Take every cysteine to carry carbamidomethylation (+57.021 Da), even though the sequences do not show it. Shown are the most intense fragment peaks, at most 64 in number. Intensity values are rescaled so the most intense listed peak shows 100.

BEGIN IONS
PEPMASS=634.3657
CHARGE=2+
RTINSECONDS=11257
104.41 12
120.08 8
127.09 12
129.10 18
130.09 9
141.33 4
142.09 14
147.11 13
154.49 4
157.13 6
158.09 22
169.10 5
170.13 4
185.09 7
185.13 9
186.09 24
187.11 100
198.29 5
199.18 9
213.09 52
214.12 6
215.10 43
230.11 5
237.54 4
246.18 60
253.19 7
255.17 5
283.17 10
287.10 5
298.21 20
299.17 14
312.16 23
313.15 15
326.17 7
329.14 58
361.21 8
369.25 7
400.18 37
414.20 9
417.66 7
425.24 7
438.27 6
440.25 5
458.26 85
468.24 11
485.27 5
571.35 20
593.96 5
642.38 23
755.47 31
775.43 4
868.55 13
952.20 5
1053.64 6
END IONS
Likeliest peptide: DVNALLALPDVK - 99%
Elemental formula: C57H98N14O18
Theoretical neutral mass: 1266.7184 Da
Cleavages seen: 10 of 11
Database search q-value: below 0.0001
Source protein: Tripartite tricarboxylate transporter family receptor (L490_0923, A0ABR4RGP8)
Protein positions: 277-288
Measured neutral mass: 1266.717 Da
Residues the ladder does not order: D1-V2
Fragment annotation:
y1-H2O 129.10
y1-NH3 130.09
y1 147.11
AL-CO internal 157.13
NA-CO internal 158.09
PD-CO internal 185.09
AL internal 185.13
NA internal 186.09
a2 187.11
PD internal 213.09
VN internal 214.12
b2 215.10
y2 246.18
ALL internal 298.21
NAL internal 299.17
PDV internal 312.16
LPD internal 326.17
b3 329.14
y3 361.21
b4 400.18
LPDV internal 425.24
y4-H2O 440.25
y4 458.26
y5 571.35
y6 642.38
y7 755.47
y8 868.55
y10 1053.64

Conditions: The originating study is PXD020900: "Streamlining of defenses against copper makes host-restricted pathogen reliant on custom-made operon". Organism of origin: Bordetella bronchiseptica. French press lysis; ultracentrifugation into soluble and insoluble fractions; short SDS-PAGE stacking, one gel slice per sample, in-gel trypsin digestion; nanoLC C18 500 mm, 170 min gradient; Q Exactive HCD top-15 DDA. The proteins were cleaved with trypsin. Source instrument: Q Exactive.